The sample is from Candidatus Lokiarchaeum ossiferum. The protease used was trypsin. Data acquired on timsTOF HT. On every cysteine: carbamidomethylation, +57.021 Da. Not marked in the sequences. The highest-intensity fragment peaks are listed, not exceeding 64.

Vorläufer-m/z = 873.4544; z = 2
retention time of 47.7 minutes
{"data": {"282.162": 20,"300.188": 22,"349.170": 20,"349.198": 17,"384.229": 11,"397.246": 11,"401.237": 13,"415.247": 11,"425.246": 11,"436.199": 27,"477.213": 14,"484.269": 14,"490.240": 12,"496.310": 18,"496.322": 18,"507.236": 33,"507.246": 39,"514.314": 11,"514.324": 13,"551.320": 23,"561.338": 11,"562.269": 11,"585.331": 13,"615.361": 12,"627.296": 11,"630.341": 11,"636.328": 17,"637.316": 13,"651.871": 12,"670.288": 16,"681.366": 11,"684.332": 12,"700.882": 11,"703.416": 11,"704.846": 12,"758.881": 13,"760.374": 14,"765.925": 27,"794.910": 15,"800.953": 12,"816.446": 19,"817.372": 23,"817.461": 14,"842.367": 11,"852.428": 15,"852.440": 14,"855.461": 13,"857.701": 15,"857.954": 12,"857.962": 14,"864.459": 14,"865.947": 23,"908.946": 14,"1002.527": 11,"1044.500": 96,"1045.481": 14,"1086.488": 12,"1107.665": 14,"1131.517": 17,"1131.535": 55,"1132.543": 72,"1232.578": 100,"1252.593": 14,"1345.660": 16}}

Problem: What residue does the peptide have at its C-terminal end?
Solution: Lysine, i.e. K.

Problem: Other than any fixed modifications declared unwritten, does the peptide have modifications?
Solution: No.

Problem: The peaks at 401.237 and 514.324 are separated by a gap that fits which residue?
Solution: A gap of 113.087 fits leucine or isoleucine (L/I), residue mass 113.084.

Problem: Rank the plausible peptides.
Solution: IVSTLTSGGLFYASDSK, 99%

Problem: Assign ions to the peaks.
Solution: {"300.188": "b3", "349.170": "y3", "401.237": "b4", "436.199": "y4", "496.310": "b5-H2O", "507.236": "y5", "514.324": "b5", "615.361": "b6", "816.446": "b9", "817.372": "y7", "864.459": "parent-H2O++", "1044.500": "y10", "1131.535": "y11", "1132.543": "y11 M+1", "1232.578": "y12", "1345.660": "y13"}

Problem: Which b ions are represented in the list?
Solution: b3, b4, b5, b6 and b9.

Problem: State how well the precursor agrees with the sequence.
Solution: Compared with the calculated m/z (873.4514), the error amounts to +3.4 ppm.

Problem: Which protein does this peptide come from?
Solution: VWA domain-containing protein (NEF87_000413, A0ABY6HKT9), residues 161 to 177.

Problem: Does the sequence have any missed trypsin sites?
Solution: Count: 0.